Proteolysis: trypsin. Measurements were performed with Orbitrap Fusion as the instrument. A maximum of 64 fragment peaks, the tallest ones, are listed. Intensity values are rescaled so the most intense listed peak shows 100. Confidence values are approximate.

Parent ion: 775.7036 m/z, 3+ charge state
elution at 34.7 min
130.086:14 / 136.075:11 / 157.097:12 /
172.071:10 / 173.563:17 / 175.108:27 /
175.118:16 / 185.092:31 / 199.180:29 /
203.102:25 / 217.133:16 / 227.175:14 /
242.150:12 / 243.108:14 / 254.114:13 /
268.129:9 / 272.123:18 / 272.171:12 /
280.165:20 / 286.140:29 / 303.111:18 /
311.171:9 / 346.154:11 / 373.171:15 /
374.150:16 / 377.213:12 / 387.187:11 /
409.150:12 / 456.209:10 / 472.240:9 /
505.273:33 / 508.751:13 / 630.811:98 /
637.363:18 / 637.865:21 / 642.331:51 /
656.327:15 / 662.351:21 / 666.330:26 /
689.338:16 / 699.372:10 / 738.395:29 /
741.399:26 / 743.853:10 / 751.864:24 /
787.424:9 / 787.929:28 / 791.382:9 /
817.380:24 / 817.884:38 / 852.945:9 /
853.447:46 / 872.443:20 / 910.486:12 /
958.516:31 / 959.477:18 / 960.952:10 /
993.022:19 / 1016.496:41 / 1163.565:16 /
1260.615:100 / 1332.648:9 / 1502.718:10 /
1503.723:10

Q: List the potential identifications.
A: TTTTSTVMGNAPFGSMVHGATTR (very high, 99%)

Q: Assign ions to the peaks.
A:
GN internal: 172.071
a2: 175.108
y1: 175.118
b2-H2O: 185.092
b2: 203.102
GNA internal: 243.108
b3-H2O: 286.140
MGN internal: 303.111
MGNA internal: 374.150
y3: 377.213
b4-H2O: 387.187
y5: 505.273
y10 2+: 508.751
y12 2+: 630.811
y6: 642.331
y13 2+: 666.330
y7: 741.399
y15 2+: 751.864
y16 2+: 817.380
y16 2+ M+1: 817.884
y8: 872.443
y9: 959.477
y19 2+: 960.952
y10: 1016.496
y11: 1163.565
y12: 1260.615
y15: 1502.718
y15 M+1: 1503.723

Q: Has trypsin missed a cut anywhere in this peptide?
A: Missed cleavages: none.

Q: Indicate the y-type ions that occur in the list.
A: y1, y3, y5, y6, y7, y8, y9, y10, y11, y12, y13, y15, y16 and y19.